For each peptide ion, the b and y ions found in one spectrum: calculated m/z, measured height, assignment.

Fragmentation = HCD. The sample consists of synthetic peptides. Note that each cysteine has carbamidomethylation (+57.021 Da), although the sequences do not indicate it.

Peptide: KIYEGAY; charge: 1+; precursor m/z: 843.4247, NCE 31
182.081 62 y1
242.186 28 b2
310.140 36 y3
405.250 62 b3
439.182 22 y4
534.292 59 b4
591.314 30 b5
602.246 55 y5
662.351 100 b6

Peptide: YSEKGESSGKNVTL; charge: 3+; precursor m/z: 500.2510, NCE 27
132.102 100 y1
233.150 53 y2
251.103 25 b2
347.656 7 b6^2
359.708 2 y7^2
380.145 3 b3
391.172 8 b7^2
403.224 2 y8^2
434.688 3 b8^2
508.240 3 b4
527.246 7 b10^2
560.304 8 y11^2
565.262 2 b5
584.267 18 b11^2
624.825 26 y12^2
631.377 16 y6
633.802 50 b12^2
668.341 66 y13^2
684.326 42 b13^2
694.304 14 b6
718.409 8 y7
781.336 8 b7
805.441 4 y8
868.368 3 b8
925.390 3 b9
991.505 4 y10
1053.485 4 b10

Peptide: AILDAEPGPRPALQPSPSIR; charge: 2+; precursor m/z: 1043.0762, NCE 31
175.119 30 y1
185.128 8 b2
288.203 3 y2
472.288 4 y4
484.277 5 b5
656.373 12 y6
659.883 5 y12^2
736.920 99 y14^2
784.431 4 y7
836.960 100 y16^2
894.474 4 y17^2
1020.547 5 b10
1065.605 10 y10
1301.721 4 b13
1429.780 9 b14
1911.033 4 b19

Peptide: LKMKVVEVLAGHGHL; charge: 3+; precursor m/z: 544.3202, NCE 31
132.102 39 y1
232.124 6 y4^2
242.186 27 b2
260.635 10 y5^2
269.161 16 y2
296.154 20 y6^2
300.699 2 b5^2
326.182 20 y3
350.233 4 b6^2
352.696 27 y7^2
402.230 8 y8^2
414.754 16 b7^2
463.241 14 y4
464.288 24 b8^2
516.285 6 y10^2
520.263 57 y5
520.830 6 b9^2
556.349 4 b10^2
565.819 4 y11^2
591.300 100 y6
600.390 4 b5
629.867 10 y12^2
653.389 2 b12^2
681.900 6 b13^2
695.387 31 y13^2
699.459 6 b6
704.384 53 y7
750.429 12 b14^2
759.435 18 y14^2
803.452 14 y8
828.501 22 b7
927.570 37 b8
932.495 8 y9
1031.563 8 y10
1040.654 4 b9
1130.632 6 y11

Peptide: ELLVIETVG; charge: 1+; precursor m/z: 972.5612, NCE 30
175.108 2 y2
243.134 58 b2
276.155 4 y3
356.218 100 b3
405.198 2 y4
455.286 80 b4
518.282 1 y5
568.370 15 b5
697.413 5 b6
798.461 3 b7

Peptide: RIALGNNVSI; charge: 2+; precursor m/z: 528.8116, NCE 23
132.102 13 y1
219.134 100 y2
270.192 2 b2
313.193 1 b6^2
318.202 3 y3
341.230 7 b3
370.214 43 b7^2
419.748 57 b8^2
432.245 2 y4
454.314 8 b4
463.264 52 b9^2
603.310 1 y6
625.378 7 b6
716.394 3 y7
739.421 50 b7
838.489 75 b8
925.521 12 b9

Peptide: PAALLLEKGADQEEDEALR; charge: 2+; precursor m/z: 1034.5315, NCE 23
175.119 12 y1
240.134 14 b3
288.203 4 y2
353.218 18 b4
359.240 10 y3
466.302 29 b5
488.283 30 y4
579.386 28 b6
603.310 9 y5
708.429 36 b7
732.352 8 y6
801.884 4 y14^2
836.524 48 b8
858.426 10 y15^2
861.395 5 y7
893.545 13 b9
914.968 8 y16^2
950.487 11 y17^2
964.583 9 b10
989.453 75 y8
1079.609 77 b11
1104.480 16 y9
1175.517 13 y10
1232.539 100 y11
1336.711 6 b13
1360.634 33 y12
1489.677 27 y13
1580.780 14 b15
1602.761 22 y14
1709.823 7 b16
1715.845 8 y15
1893.944 7 b18

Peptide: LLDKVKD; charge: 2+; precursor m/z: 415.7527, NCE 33
134.045 10 y1
227.175 15 b2
262.140 64 y2
359.211 17 y6^2
361.208 31 y3
489.303 35 y4
569.366 7 b5
604.330 100 y5
717.414 60 y6

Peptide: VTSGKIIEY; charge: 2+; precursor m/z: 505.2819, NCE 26
182.081 50 y1
201.123 52 b2
311.124 5 y2
455.748 7 y8^2
473.272 3 b5
586.356 6 b6
665.387 2 y5
699.440 17 b7
722.408 11 y6
809.440 100 y7
828.483 25 b8
910.488 33 y8

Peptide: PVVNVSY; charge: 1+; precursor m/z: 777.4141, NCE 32
182.081 4 y1
197.128 77 b2
269.113 10 y2
296.197 45 b3
410.240 100 b4
509.308 33 b5
596.340 6 b6